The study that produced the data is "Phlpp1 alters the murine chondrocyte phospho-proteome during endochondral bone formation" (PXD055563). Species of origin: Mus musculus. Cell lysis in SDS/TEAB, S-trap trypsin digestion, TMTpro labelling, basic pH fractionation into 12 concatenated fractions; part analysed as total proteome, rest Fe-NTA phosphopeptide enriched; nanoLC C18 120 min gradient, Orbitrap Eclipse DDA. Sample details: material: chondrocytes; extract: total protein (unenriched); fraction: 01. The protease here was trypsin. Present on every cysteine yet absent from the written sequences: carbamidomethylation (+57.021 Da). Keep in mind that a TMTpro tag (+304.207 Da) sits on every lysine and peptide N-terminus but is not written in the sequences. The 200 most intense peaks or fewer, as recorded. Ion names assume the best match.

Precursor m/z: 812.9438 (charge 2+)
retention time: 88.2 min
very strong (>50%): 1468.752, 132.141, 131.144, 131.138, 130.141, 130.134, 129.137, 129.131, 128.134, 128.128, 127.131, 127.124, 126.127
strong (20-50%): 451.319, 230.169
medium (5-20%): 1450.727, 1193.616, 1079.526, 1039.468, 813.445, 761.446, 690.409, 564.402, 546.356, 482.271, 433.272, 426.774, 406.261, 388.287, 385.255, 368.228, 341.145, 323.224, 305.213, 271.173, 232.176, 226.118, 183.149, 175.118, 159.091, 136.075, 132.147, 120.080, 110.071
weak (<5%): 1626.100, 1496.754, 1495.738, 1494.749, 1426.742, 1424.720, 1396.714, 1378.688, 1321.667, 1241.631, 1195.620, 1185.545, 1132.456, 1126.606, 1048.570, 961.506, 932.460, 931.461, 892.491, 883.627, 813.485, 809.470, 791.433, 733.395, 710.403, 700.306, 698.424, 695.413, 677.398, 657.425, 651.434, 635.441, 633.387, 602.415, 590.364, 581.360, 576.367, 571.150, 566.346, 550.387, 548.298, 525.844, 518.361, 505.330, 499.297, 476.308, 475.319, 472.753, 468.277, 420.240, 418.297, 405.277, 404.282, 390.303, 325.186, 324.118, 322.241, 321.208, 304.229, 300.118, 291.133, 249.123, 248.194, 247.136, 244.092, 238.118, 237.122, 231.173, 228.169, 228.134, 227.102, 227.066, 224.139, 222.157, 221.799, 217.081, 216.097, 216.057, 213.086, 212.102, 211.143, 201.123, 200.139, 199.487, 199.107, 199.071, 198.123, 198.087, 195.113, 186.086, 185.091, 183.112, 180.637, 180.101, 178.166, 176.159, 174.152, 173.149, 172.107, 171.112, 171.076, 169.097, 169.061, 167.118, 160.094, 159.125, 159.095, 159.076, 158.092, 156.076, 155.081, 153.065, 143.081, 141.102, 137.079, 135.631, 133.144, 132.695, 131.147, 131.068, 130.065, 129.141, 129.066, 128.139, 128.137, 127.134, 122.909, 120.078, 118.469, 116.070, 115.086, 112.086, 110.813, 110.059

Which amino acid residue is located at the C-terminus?
R, arginine.

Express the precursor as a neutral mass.
Take the m/z, subtract 1.00728, multiply what remains by 2, and you get 1623.873 Da.

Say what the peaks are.
* 112.09 = imm(R-NH3)
* 120.08 = imm(F)
* 126.13 = reporter ion
* 127.12 = reporter ion
* 127.13 = reporter ion
* 127.13 = reporter ion
* 128.13 = reporter ion
* 128.13 = reporter ion
* 128.14 = reporter ion
* 128.14 = reporter ion
* 129.13 = reporter ion
* 129.14 = reporter ion
* 129.14 = reporter ion
* 130.13 = reporter ion
* 130.14 = reporter ion
* 131.14 = reporter ion
* 131.14 = reporter ion
* 131.15 = reporter ion
* 132.14 = reporter ion
* 132.15 = reporter ion
* 133.14 = reporter ion
* 158.09 = y1-NH3
* 175.12 = y1
* 271.17 = y2-NH3
* 305.21 = tag ion
* 368.23 = y3-NH3
* 385.26 = y3
* 405.28 = a1
* 433.27 = b1
* 482.27 = y4-NH3
* 499.30 = y4
* 518.36 = a2
* 546.36 = b2
* 677.40 = b3
* 733.40 = y6
* 791.43 = b4
* 892.49 = b5
* 931.46 = y8-NH3
* 932.46 = y8-NH3 iso1
* 961.51 = b6-H2O
* 1079.53 = y9

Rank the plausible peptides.
1. QIMNTSFNPLR 99%

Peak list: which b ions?
b1, b2, b3, b4 and b5.

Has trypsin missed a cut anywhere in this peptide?
None.

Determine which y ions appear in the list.
y1, y3, y4, y6 and y9.

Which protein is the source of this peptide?
Lipase maturation factor 1 (Lmf1, Q3U3R4), residues 393 to 403.